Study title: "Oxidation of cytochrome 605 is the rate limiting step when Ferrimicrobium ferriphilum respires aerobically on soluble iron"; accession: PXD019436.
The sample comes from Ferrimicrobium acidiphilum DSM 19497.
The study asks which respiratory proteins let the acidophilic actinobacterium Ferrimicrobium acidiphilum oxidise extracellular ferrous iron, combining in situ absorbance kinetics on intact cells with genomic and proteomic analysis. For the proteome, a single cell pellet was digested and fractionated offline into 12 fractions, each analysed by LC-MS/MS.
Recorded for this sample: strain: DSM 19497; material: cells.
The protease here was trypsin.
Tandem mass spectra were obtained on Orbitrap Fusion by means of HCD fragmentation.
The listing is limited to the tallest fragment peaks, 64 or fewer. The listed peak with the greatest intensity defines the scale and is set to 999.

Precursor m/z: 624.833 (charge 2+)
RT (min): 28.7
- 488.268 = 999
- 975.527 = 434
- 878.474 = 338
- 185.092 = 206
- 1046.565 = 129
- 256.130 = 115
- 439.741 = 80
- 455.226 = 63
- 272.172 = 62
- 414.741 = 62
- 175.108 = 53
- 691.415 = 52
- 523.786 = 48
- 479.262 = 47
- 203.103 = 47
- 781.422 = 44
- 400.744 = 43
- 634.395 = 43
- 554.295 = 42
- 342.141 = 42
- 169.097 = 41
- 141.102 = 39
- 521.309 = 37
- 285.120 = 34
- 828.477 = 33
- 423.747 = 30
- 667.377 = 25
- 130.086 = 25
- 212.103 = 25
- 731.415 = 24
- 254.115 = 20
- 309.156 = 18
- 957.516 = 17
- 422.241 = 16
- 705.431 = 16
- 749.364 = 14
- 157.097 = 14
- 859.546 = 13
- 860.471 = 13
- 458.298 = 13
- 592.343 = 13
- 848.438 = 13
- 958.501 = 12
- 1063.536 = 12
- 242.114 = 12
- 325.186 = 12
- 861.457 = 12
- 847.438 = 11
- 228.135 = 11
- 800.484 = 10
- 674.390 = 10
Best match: TTAPPNLVLGHE [very high, 99%]
Modifications: none | Calculated monoisotopic mass: 1247.6510 Da | Bonds covered: 9 of 11 | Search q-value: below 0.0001 | Protein match: Glutathione-independent formaldehyde dehydrogenase (fdhA, A0A0D8FW21) | Residues: 67-78 | Specificity: one end was not made by the enzyme | Residues the ladder does not order: H11-E12
Explained peaks: 141.102 [int(AP-CO)], 169.097 [int(AP)], 175.108 [a2], 185.092 [b2-H2O], 203.103 [b2], 212.103 [int(PN)], 228.135 [int(NL)], 256.130 [b3-H2O], 285.120 [y2], 309.156 [int(PPN)], 325.186 [y6-H2O 2+], 342.141 [y3], 422.241 [int(PPNL)], 439.741 [y8 2+], 455.226 [y4], 479.262 [y9-H2O 2+], 488.268 [y9 2+], 521.309 [int(PPNLV)], 523.786 [y10 2+], 554.295 [y5], 634.395 [int(PPNLVL)], 667.377 [y6], 781.422 [y7], 860.471 [y8-H2O], 878.474 [y8], 957.516 [y9-H2O], 958.501 [y9-NH3], 975.527 [y9], 1046.565 [y10]